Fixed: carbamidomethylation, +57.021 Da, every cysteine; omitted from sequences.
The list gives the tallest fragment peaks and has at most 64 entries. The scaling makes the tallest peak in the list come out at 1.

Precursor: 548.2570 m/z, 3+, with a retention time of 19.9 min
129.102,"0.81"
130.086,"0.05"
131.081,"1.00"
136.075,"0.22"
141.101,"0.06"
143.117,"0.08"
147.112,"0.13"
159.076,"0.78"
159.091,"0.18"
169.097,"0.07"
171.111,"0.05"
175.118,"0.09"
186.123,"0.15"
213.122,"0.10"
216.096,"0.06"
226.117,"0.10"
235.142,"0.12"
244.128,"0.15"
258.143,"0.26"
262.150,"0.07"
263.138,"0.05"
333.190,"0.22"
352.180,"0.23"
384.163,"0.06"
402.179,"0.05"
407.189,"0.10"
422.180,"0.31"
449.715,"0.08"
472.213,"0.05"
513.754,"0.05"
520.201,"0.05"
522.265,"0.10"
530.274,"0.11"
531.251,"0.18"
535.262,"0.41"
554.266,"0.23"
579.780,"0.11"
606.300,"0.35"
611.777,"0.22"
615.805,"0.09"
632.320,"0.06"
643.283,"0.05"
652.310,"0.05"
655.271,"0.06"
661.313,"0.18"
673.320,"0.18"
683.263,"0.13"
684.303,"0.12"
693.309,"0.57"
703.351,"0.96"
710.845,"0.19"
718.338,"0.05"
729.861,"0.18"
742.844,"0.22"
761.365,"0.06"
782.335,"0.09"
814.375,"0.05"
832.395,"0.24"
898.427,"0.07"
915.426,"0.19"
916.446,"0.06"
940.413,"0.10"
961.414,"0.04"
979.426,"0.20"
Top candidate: SAVYDKM(+15.99)EPALCSR - firm
Mods: oxidation on M7; Precursor mass error: +0.1 ppm; Matched intensity: 70%; Cleavages seen: 12 of 13; Protein: Phosphoinositide 3-kinase adapter subunit (aap-1, G5EDP9); Position in protein: 282-295; Organism: Caenorhabditis elegans; Measured neutral mass: 1641.749 Da; Residues the ladder does not order: S1-A2
Annotated peaks:
a2	131.081
Imm-Y	136.075
PA-CO internal	141.101
AV-CO internal	143.117
b2	159.076
PA internal	169.097
AV internal	171.111
y1	175.118
VY-CO internal	235.142
DK internal	244.128
b3	258.143
y2	262.150
VY internal	263.138
y6++	352.180
YDK internal	407.189
y3	422.180
DKM(+15.99)E internal	520.201
y9-CH4SO++	522.265
y4	535.262
y9++	554.266
y10-CH4SO++	579.780
y5	606.300
y10++	611.777
y11-CH4SO++	661.313
y11-H2O++	684.303
y11++	693.309
y6	703.351
y12-CH4SO++	710.845
y12++	742.844
y7	832.395
y8-CH4SO	915.426
b8	940.413
y8-H2O	961.414
y8	979.426

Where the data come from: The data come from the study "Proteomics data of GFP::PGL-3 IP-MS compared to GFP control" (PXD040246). This one is from Caenorhabditis elegans. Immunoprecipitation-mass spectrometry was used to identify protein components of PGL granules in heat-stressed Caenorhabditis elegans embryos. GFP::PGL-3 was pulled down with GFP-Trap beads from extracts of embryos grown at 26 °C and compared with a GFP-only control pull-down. For digestion, trypsin was used. The measurements used Orbitrap Exploris 480 as the mass spectrometer and HCD for fragmentation.